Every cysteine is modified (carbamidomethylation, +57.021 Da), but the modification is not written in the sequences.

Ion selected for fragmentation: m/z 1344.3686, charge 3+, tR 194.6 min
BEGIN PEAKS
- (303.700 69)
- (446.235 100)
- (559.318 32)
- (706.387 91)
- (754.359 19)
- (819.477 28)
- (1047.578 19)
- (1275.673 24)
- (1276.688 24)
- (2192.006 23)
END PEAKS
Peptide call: TIINNYSEDASVLISTHLISDIEQVLDEVIFINQGK
Estimated probability: 0.60
Neutral mass: 4030.084 Da
Peak identities:
y4: 446.235
y5: 559.318
y6: 706.387
y7: 819.477
y9: 1047.578

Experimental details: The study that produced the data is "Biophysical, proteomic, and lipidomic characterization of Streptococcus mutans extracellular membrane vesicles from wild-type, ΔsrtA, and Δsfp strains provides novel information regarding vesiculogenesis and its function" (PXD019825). Organism: Streptococcus mutans serotype C. Experimental condition: material: cytoplasmic membrane; medium: Terleckyj defined medium; genotype: srtA deletion. The peptides result from digestion with trypsin. Measured on Q Exactive HF.